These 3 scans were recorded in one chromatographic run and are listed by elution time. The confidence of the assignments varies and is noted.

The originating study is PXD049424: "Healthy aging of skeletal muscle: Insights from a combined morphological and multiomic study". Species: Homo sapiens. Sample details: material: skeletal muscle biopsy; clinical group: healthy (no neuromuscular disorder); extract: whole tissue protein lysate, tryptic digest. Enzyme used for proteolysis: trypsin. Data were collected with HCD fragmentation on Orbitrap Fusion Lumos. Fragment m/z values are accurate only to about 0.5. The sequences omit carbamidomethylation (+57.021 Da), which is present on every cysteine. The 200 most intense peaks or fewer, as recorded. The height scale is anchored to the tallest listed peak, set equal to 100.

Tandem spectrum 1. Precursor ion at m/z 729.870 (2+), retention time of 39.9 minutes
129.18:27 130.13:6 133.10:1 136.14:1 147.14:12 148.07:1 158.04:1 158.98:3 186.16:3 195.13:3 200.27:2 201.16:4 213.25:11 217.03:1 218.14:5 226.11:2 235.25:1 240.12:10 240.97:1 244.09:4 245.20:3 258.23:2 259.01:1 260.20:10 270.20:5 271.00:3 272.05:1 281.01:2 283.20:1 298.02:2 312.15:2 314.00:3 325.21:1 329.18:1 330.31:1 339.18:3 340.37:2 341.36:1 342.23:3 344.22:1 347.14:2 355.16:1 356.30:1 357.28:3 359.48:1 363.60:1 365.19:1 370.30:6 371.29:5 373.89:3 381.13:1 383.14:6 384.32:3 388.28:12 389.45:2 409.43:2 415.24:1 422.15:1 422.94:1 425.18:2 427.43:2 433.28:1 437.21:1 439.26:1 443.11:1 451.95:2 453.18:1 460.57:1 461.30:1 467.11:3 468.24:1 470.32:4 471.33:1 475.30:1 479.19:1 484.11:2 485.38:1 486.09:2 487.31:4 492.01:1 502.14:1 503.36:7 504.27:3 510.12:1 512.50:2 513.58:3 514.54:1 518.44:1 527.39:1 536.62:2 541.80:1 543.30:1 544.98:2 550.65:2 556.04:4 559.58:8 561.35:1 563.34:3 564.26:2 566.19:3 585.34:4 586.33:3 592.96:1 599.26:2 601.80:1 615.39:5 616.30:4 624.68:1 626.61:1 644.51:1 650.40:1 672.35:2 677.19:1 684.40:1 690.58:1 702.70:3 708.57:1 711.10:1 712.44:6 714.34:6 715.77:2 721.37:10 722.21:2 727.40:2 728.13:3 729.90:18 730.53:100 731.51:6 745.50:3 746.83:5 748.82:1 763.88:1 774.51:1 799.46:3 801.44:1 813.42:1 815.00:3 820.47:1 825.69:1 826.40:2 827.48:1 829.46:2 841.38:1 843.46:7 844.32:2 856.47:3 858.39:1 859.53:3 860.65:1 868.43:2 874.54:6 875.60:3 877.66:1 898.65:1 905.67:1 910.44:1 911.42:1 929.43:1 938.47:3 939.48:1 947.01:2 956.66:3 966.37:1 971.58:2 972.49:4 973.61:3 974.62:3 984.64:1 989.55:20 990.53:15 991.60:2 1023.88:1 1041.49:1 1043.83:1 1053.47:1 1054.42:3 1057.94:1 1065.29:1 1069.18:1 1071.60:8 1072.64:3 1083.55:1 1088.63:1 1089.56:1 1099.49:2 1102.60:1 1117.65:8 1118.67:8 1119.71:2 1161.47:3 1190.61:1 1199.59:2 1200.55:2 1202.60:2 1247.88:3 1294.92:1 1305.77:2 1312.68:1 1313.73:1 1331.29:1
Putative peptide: (+27.99)-IAEKDEEIDQLK (0.45); or (+27.99)-IAEKDEELDQLK (0.45)
The I/L forms fit the peaks equally well.
Annotated peaks under the best match: 129.18 y_1-H2O; 147.14 y_1; 195.13 b_2-H2O; 213.25 b_2; 260.20 y_2; 342.23 b_3; 370.30 y_3-H2O; 388.28 y_3; 389.45 y_3 isotope; 470.32 b_4; 471.33 b_4 isotope; 485.38 y_4-H2O; 503.36 y_4; 504.27 y_4 isotope; 559.58 y_9^2; 585.34 b_5; 714.34 b_6; 745.50 y_6; 826.40 b_7-NH3; 827.48 b_7-NH3 isotope; 843.46 b_7; 844.32 b_7 isotope; 856.47 y_7-H2O; 874.54 y_7; 875.60 y_7 isotope; 938.47 b_8-H2O; 956.66 b_8; 971.58 y_8-H2O; 972.49 y_8-NH3; 973.61 y_8-NH3 isotope; 989.55 y_8; 990.53 y_8 isotope; 1071.60 b_9; 1072.64 b_9 isotope; 1117.65 y_9; 1199.59 b_10; 1200.55 b_10 isotope; 1312.68 b_11; 1313.73 b_11 isotope

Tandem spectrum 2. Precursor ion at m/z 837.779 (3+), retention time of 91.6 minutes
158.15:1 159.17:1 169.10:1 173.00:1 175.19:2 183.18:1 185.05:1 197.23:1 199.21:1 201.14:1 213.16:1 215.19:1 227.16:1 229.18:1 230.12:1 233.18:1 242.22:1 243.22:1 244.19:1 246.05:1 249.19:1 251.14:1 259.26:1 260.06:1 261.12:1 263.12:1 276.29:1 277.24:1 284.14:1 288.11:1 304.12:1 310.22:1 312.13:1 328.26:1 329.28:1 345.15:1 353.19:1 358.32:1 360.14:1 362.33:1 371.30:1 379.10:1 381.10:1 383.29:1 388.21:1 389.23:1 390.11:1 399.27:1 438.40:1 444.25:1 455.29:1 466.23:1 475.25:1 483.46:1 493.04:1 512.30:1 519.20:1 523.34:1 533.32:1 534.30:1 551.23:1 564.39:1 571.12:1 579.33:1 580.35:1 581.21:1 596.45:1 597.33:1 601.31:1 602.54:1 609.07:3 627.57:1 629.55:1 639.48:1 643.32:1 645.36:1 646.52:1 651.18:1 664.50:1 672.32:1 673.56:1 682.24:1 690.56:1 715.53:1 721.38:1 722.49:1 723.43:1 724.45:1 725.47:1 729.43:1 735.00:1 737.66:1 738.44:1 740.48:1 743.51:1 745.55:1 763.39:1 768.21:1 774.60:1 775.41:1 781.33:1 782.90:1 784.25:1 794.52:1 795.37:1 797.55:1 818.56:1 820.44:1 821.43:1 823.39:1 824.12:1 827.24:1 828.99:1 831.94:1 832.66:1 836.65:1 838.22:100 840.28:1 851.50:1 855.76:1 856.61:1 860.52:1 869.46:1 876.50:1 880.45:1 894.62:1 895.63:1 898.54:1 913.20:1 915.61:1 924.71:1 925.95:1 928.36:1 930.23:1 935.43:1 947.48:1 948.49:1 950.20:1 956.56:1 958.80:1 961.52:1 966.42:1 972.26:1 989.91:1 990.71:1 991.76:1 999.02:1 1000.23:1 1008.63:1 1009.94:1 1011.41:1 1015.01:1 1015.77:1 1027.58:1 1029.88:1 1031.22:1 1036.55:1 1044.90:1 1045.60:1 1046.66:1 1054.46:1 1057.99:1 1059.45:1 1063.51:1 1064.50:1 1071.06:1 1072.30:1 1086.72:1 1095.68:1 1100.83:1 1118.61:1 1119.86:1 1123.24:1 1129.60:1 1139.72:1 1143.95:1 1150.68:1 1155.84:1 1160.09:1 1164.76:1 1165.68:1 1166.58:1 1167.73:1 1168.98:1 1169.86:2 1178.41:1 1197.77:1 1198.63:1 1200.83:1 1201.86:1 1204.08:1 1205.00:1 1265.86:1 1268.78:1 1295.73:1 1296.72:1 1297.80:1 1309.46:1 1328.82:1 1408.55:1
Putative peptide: (+27.99)-RANLLQAEIEELRATLEQTER (0.75); or something unlisted (0.25)
Annotated peaks: 175.19 y_1; 533.32 y_4; 596.45 b_5; 609.07 y_10^2; 673.56 y_11^2; 724.45 b_6; 775.41 y_6; 794.52 y_13^2; 818.56 b_14^2; 831.94 prec-H2O^3; 876.50 y_7; 894.62 y_15^2; 947.48 y_8; 989.91 b_17^2; 1295.73 b_11

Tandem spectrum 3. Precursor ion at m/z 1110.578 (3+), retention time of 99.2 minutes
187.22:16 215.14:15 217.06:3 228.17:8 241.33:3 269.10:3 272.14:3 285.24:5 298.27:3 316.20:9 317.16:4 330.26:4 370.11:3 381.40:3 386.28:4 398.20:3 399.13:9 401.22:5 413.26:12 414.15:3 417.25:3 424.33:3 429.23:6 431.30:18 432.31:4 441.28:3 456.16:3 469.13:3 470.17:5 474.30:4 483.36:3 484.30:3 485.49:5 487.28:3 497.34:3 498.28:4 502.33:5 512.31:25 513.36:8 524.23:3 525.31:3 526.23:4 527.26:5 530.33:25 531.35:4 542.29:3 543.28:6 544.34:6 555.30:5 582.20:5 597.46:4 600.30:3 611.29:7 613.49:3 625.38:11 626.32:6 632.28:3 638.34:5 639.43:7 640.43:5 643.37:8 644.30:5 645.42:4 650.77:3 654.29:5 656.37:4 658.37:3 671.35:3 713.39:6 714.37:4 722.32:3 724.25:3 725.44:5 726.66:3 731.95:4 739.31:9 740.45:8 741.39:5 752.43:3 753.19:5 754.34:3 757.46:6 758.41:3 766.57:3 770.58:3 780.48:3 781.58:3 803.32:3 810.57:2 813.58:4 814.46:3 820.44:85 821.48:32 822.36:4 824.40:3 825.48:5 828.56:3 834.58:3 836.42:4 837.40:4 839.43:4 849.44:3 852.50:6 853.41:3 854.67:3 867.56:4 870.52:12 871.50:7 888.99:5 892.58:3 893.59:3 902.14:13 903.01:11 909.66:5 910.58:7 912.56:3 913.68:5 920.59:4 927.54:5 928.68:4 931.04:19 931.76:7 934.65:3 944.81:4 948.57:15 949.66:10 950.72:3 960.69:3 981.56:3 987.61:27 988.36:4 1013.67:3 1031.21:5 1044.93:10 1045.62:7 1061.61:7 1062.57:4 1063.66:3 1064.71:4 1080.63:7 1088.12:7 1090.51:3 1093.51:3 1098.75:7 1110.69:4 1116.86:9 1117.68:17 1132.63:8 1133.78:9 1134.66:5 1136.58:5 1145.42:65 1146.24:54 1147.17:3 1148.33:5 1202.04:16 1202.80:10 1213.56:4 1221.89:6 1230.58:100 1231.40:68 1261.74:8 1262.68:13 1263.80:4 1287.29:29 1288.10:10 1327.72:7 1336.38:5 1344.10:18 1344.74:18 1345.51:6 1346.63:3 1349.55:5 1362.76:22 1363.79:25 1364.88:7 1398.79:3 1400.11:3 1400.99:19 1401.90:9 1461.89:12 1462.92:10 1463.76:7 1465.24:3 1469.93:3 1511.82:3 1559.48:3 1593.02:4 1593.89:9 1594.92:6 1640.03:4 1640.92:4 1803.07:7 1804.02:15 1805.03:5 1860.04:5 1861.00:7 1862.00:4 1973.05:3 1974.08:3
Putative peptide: unassigned